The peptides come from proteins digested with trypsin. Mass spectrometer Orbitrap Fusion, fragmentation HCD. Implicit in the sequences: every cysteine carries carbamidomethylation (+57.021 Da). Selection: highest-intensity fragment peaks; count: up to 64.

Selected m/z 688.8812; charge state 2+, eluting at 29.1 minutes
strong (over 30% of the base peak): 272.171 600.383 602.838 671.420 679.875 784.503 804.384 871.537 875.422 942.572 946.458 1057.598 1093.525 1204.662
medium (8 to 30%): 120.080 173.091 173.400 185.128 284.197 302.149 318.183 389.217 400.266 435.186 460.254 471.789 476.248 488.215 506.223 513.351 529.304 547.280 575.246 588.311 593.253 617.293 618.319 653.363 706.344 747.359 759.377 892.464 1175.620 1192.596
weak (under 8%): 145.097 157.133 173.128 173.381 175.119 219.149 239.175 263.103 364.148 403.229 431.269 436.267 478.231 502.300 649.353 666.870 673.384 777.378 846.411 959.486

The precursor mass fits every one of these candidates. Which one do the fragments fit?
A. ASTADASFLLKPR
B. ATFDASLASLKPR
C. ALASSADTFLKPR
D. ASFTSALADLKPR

It's B: ATFDASLASLKPR. Tally of matched b and y ions: 5 for A, 22 for B, 6 for C and 5 for D.

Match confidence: 0.99
Annotated peaks:
| m/z | ion |
|---|---|
| 120.08 | immonium F |
| 145.10 | a(2) |
| 173.09 | b(2) |
| 175.12 | y(1) |
| 263.10 | internal-FD |
| 272.17 | y(2) |
| 302.15 | b(3)-H2O |
| 364.15 | internal-TFD |
| 400.27 | y(3) |
| 435.19 | b(4) |
| 436.27 | y(8)^2+ |
| 471.79 | y(9)^2+ |
| 478.23 | a(5) |
| 488.22 | b(5)-H2O |
| 506.22 | b(5) |
| 513.35 | y(4) |
| 529.30 | y(10)^2+ |
| 575.25 | b(6)-H2O |
| 593.25 | b(6) |
| 600.38 | y(5) |
| 602.84 | y(11)^2+ |
| 653.36 | y(12)^2+ |
| 671.42 | y(6) |
| 679.88 | p-H2O^2+ |
| 706.34 | b(7) |
| 777.38 | b(8) |
| 784.50 | y(7) |
| 871.54 | y(8) |
| 942.57 | y(9) |
| 959.49 | b(10)-H2O |
| 1057.60 | y(10) |
| 1204.66 | y(11) |
Looks chimeric with: IAVFAAGEAATEAR, charge 2, m/z 688.86; its peaks: b(2) 185.13, b(3) 284.20, y(4) 476.25, b(5) 502.30, y(5) 547.28, y(6) 618.32, y(7) 747.36, y(8) 804.38, y(9) 875.42, y(10) 946.46, y(11) 1093.53, y(12) 1192.60